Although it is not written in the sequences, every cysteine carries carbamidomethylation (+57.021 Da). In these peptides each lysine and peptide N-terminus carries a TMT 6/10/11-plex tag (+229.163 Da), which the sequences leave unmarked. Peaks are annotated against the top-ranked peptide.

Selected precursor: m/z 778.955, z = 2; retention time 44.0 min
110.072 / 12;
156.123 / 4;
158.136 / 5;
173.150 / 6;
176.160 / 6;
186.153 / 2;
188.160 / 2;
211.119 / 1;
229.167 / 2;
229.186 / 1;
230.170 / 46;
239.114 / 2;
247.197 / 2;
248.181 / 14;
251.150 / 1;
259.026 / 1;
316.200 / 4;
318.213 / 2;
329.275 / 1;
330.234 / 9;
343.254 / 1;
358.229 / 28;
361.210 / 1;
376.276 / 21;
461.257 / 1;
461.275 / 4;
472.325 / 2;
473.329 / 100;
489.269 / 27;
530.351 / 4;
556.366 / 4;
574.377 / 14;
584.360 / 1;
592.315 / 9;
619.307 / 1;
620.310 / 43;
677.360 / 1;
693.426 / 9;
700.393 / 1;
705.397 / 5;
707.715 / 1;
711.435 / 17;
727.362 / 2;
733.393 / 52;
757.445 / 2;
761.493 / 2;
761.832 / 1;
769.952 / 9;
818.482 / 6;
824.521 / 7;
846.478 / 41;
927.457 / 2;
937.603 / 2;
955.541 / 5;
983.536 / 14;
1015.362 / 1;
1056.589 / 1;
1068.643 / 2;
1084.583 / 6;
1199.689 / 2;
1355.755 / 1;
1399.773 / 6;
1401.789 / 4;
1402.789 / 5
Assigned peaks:
  376.276 y(1)
  473.329 y(2)
  574.377 y(3)
  711.435 y(4)
  824.521 y(5)
  937.603 y(6)
  1068.643 y(7)
  1199.689 y(8)
  358.229 b(1)
  489.269 b(2)
  620.310 b(3)
  733.393 b(4)
  846.478 b(5)
  983.536 b(6)
  1084.583 b(7)
  556.366 y(3)-H2O
  693.426 y(4)-H2O
  330.234 a(1)
  461.275 a(2)
  592.315 a(3)
  705.397 a(4)
  818.482 a(5)
  955.541 a(6)
  1056.589 a(7)
  769.952 prec-H2O^2
  211.119 HT-CO internal
  239.114 HT internal
  251.150 IH internal
  110.072 H immonium
  230.170 intact tag
Putative IDs:
* QMMLIHTPK (almost certain, 99%)
Chemical formula: C64[13C]8H123N15[15N]2O16S2 | Calculated mass: 1555.8984 Da | Bonds covered: 8 of 8 | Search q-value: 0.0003 | Measured neutral mass: 1555.895 Da | Order taken from the database: none

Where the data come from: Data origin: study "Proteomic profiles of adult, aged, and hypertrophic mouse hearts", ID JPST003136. Origin (species): Mus musculus. The protein sample was treated with trypsin for digestion. MS2 spectra: HCD, acquired on Q Exactive.